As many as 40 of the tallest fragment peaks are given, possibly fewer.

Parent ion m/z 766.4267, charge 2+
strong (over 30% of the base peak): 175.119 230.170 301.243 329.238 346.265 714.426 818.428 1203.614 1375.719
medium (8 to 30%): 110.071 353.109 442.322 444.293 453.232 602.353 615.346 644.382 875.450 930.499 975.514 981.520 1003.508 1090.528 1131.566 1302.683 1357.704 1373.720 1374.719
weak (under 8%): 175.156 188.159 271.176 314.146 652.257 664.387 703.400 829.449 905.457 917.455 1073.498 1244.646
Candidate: [TMT6plex]-VLC[Carbamidomethyl]TDGQQLLR (very strong, 99%)
Mods: a TMT 6/10/11-plex tag on the N-terminus and carbamidomethylation on C3; Molecular formula: C62[13C]4H115N18[15N]O20S; Calculated mass: 1530.8391 Da; Share of listed intensity explained: 66%; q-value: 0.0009; Protein: Epithelial splicing regulatory protein 2 (Esrp2, Q8K0G8); Position in protein: 127-137; Neutral mass: 1530.839 Da; Peptide ends: one end was not made by the enzyme; Order taken from the database: none
Peak labels: y1+ = 175.119, y6+ = 714.426, y7+ = 829.449, y8+ = 930.499, y9+ = 1090.528, y10+ = 1203.614, b1+ = 329.238, b2+ = 442.322, b3+ = 602.353, b4+ = 703.400, b5+ = 818.428, b6+ = 875.450, b7+ = 1003.508, b8+ = 1131.566, b9+ = 1244.646, y2-NH3+ = 271.176, y9-NH3+ = 1073.498, a1+ = 301.243, a7+ = 975.514, int. GQQ = 314.146, cleaved tag = 230.170

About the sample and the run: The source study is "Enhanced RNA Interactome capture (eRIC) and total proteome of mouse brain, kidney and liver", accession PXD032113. Organism of origin: Mus musculus. Recorded for this sample: strain: C57BL/6J; genotype: wild type. Enzyme: trypsin. Measurements were performed with Orbitrap Fusion Lumos as the instrument.